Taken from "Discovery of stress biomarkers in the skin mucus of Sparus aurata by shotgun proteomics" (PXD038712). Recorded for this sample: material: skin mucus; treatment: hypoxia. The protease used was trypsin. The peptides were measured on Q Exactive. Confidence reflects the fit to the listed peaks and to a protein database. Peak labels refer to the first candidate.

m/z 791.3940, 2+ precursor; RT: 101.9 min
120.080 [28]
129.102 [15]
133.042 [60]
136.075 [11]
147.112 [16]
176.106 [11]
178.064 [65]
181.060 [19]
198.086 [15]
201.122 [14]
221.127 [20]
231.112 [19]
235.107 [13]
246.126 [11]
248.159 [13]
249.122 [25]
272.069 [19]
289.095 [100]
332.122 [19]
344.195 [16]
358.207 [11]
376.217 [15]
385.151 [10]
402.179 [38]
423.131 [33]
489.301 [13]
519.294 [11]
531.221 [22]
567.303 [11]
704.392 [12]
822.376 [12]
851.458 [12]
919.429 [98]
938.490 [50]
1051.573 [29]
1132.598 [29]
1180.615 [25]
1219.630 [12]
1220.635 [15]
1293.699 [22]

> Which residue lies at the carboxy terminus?
K = lysine.

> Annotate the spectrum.
y1 +K = 147.112, y2 +T = 248.159, y3 +Q = 376.217, y4 +L = 489.301, y6 +NT = 704.392, y7 +F = 851.458, y8 +S = 938.490, y9 +I = 1051.573, y10 +E = 1180.615, y11 +L = 1293.699, b2 +C(+57.02)Q = 289.095, b3 +L = 402.179, b4 +E = 531.221, y1-H2O = 129.102, y3-H2O = 358.207, b2-NH3 = 272.069, b3-NH3 = 385.151, a1 = 133.042, internal IS = 201.122, internal SF = 235.107, immonium F = 120.080

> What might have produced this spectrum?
{"C(+57.02)QLEISFNTLQTK": "90%"}

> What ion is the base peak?
It is b2 at m/z 289.095: the first 2 residues (CQ), charge 1+.